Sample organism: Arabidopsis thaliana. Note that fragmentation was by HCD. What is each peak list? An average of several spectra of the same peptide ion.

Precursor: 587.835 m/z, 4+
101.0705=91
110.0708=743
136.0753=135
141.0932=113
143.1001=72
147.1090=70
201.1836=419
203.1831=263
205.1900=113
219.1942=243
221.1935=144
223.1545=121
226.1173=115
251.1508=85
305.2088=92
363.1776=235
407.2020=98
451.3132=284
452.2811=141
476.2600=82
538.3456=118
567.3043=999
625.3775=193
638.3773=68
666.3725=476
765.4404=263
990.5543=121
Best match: (+304.21)-FDVVPQHIQNQLSSK(+304.21)
Est. probability: 99%
Modifications: an iTRAQ 8-plex tag on the N-terminus and an iTRAQ 8-plex tag on K15; Monoisotopic mass: 2347.3110 Da; Bond coverage: 8 of 14; Residues whose order the peaks leave open: P5-Q6, H7-L12
Peak identities:
101.0705=91 imm(Q)
110.0708=743 imm(H)
136.0753=135 n/a
141.0932=113 n/a
143.1001=72 n/a
147.1090=70 n/a
201.1836=419 n/a
203.1831=263 n/a
205.1900=113 n/a
219.1942=243 n/a
221.1935=144 n/a
223.1545=121 internal-HI-CO
226.1173=115 internal-PQ
251.1508=85 internal-HI
305.2088=92 whole tag
363.1776=235 internal-PQH
407.2020=98 n/a
451.3132=284 y1
452.2811=141 b1
476.2600=82 internal-PQHI
538.3456=118 y2
567.3043=999 b2
625.3775=193 y3
638.3773=68 a3
666.3725=476 b3
765.4404=263 b4
990.5543=121 b6